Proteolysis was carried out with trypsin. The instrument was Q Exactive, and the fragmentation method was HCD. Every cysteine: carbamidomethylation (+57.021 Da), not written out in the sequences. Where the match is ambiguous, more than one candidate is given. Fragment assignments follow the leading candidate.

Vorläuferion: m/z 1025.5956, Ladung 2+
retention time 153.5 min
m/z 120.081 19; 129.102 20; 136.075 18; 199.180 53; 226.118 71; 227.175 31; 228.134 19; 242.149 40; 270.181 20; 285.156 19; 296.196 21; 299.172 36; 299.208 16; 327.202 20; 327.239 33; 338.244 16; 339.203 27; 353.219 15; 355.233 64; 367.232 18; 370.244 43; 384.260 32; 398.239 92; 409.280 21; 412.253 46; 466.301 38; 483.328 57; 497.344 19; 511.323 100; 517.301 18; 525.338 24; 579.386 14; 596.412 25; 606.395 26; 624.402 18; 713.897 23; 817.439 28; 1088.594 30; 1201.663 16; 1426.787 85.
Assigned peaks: 129.102 = y1-H2O | 199.180 = a2 | 227.175 = b2 | 228.134 = internal GIG | 242.149 = internal IAG | 270.181 = internal IGV | 285.156 = internal NVA | 299.172 = internal AGIG | 327.202 = internal GIGV | 327.239 = a4 | 339.203 = internal PQI | 355.233 = b4 | 367.232 = internal IGVP | 497.344 = a6 | 517.301 = y5 | 525.338 = b6 | 596.412 = a7 | 606.395 = b7-H2O | 624.402 = b7 | 713.897 = y14(2+) | 817.439 = y8 | 1088.594 = y11 | 1426.787 = y14
Call: IIAGIGVPQISAISNVADALK
ID confidence: 0.90
Next best: none close
Modified residues: none | Chemical formula: C92H160N24O28 | Calculated monoisotopic mass: 2049.1834 Da | Precursor error: -3.3 ppm | Bond coverage: 7 of 20 | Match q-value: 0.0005 | Residues the ladder does not order: A3-G4, I5-G6, P8-I10, S11-I13, S14-V16, A17-K21